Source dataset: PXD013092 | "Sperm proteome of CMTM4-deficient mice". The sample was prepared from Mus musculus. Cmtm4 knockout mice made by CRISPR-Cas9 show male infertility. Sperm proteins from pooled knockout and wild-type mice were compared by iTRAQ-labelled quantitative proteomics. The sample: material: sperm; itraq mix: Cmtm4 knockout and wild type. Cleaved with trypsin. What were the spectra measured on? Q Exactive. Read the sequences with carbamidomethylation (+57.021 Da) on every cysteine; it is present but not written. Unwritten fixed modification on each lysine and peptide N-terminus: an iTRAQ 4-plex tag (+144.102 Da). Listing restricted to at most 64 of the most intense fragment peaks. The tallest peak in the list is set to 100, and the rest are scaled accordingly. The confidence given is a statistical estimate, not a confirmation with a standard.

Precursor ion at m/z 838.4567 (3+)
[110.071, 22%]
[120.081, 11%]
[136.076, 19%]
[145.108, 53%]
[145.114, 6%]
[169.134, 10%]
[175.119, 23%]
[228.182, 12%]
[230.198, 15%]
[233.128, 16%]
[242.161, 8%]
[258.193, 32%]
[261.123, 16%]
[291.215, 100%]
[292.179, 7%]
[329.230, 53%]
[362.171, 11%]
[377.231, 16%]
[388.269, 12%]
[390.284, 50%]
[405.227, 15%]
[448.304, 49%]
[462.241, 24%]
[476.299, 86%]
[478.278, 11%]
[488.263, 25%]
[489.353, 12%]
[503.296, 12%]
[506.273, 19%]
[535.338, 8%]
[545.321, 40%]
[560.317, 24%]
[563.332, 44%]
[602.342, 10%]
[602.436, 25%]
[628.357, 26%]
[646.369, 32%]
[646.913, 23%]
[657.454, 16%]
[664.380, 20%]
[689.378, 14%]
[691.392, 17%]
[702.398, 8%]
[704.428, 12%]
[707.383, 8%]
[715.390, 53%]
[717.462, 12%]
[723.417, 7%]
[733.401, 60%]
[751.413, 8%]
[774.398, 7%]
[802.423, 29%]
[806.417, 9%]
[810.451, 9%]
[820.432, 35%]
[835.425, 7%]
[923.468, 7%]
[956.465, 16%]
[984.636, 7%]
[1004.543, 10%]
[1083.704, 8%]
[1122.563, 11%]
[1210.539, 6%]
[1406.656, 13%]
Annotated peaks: 120.08 Imm-F, 136.08 Imm-Y, 145.11 whole tag, 242.16 b1+, 291.22 y1+, 362.17 internal-YTP, 377.23 a2+, 390.28 y2+, 405.23 b2+, 478.28 a3+, 488.26 b3-H2O+, 489.35 y3+, 506.27 b3+, 602.44 y4+, 646.91 y9++, 702.40 b5+, 704.43 y10++, 717.46 y5+, 810.45 y12-H2O++, 956.47 b15++, 1004.54 y16++
Proposed peptides:
1) PYTPVSSDDDKGFVDLVVK - firm
Matched intensity: 34%; Backbone bonds with an ion: 11 of 18; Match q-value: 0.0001; Organism: Mus musculus; Observed mass: 2512.348 Da; Order taken from the database: P4-V5, S6-D9, K11-V14